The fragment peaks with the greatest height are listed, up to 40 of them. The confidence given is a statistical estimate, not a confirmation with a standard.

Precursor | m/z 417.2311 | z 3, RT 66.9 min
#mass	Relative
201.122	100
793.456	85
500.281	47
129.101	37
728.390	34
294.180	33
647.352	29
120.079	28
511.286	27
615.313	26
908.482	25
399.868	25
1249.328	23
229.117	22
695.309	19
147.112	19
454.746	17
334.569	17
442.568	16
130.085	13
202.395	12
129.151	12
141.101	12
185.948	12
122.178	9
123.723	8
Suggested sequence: DLLDIRTEFK [0.99]
Modifications: none
Chemical formula: C56H92N14O18
Monoisotopic mass: 1248.6714 Da
Share of listed intensity explained: 64%
Taxon: Homo sapiens
Neutral mass: 1248.671 Da
Annotated peaks: [(120.079, "Imm-F"), (129.101, "y1-H2O"), (130.085, "y1-NH3"), (147.112, "y1"), (201.122, "a2"), (229.117, "b2"), (294.180, "y2"), (454.746, "y7^2"), (500.281, "internal IRTE"), (511.286, "y8^2"), (793.456, "y6"), (908.482, "y7")]

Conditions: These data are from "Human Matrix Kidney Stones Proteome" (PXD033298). The specimen is from Homo sapiens. Proteomic characterisation of human kidney matrix stones to describe their protein composition. Three stones from patients with nephrolithiasis were each analysed in up to three technical replicate LC-MS/MS runs, without a comparison group. Experimental condition: material: kidney matrix stone; clinical group: nephrolithiasis; extract: guanidine HCl/EDTA protein extract, tryptic digest. The proteins were cleaved with trypsin. Instrument: Orbitrap Fusion.